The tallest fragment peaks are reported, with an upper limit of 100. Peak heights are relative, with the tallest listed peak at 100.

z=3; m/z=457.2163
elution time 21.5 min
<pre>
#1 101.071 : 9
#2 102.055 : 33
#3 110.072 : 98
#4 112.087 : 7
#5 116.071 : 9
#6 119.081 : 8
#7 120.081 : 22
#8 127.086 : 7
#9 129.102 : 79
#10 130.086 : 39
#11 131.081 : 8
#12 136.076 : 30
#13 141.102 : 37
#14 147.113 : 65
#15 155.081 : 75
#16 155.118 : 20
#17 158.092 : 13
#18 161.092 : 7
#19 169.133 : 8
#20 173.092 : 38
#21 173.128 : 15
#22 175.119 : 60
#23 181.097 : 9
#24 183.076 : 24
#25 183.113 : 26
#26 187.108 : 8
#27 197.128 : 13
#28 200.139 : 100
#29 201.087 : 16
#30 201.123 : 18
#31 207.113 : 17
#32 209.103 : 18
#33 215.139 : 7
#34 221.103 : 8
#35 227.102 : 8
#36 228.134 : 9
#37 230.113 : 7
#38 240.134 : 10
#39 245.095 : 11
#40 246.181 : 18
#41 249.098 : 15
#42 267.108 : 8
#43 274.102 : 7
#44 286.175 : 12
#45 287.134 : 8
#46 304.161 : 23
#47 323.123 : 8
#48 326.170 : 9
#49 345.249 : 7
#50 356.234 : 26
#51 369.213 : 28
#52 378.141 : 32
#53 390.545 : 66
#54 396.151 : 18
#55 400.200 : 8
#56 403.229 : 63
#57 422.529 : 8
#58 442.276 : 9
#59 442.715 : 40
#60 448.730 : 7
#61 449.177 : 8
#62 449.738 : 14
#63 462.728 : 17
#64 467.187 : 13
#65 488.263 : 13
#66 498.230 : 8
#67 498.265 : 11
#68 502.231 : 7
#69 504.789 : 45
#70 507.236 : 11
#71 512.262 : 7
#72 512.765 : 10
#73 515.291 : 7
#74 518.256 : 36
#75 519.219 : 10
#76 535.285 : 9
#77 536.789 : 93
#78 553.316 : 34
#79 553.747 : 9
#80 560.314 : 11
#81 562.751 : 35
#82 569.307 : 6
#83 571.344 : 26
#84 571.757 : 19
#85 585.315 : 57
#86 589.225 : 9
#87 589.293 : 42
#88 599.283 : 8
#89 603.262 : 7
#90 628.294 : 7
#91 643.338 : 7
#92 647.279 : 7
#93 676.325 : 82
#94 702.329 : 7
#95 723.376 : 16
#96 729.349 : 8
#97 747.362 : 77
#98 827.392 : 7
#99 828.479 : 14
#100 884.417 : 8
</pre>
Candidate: NIEEHASADVER - 0.99
Modified residues: none
Monoisotopic mass: 1368.6270 Da
Precursor error: +0.1 ppm
Intensity explained: 39%
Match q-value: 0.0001
Source protein: small monomeric GTPase (RAB8A, A0A671VIY7)
Taxon: Sparus aurata
Residues the ladder does not order: none
Peaks accounted for:
102.055	imm E
110.072	imm H
112.087	imm R-NH3
158.092	y1-NH3+
175.119	y1+
200.139	a2+
228.134	b2+
230.113	int. ASA
274.102	int. SAD
287.134	y2-NH3+
304.161	y2+
378.141	int. EEH-H2O
396.151	int. EEH
403.229	y3+
442.715	y8++
467.187	int. EEHA
498.230	y9-H2O++
507.236	y9++
518.256	y4+
562.751	y10-H2O++
571.757	y10++
589.293	y5+
628.294	y11++
676.325	y6+
729.349	y7-H2O+
747.362	y7+
884.417	y8+

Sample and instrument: Organism: Sparus aurata. Experimental condition: material: liver; trial: net handling; time: 45 days. Peptides were generated by digestion with trypsin. The data come from Q Exactive.